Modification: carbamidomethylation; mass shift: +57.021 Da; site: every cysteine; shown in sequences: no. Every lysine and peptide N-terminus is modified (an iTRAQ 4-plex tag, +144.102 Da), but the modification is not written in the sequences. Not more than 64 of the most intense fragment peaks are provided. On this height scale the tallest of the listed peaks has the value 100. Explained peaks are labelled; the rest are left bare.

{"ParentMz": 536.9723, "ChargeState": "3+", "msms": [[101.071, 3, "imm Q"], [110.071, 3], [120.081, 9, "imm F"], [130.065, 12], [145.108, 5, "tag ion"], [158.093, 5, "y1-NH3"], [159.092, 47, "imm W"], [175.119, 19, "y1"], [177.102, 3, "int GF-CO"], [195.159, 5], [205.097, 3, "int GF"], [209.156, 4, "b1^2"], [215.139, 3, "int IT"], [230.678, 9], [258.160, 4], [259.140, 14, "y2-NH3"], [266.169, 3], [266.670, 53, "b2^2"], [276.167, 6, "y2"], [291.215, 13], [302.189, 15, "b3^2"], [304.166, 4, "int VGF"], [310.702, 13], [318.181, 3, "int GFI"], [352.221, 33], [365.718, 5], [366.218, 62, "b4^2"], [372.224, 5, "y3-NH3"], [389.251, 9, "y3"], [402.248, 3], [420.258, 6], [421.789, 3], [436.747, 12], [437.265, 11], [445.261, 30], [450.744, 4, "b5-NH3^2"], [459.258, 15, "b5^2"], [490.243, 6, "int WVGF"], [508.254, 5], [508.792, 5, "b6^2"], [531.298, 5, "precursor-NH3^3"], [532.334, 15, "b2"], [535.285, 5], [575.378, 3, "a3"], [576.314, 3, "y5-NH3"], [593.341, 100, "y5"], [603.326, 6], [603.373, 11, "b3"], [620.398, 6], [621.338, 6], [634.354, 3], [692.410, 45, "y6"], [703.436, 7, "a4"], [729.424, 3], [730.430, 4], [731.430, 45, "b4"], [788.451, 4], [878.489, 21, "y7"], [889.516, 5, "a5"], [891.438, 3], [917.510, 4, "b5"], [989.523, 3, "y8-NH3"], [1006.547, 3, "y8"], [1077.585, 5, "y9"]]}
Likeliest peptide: KDAQWVGFITR - high
Mods: only the fixed ones
Monoisotopic mass: 1607.9027 Da
Precursor error: -4.8 ppm
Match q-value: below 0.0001
Observed mass: 1607.895 Da
Stretches of unproven order: G7-F8

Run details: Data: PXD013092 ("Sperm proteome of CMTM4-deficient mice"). Source species: Mus musculus. The sample: material: sperm; itraq mix: Cmtm4 knockout and wild type. The protease here was trypsin. The instrument in this experiment was Q Exactive.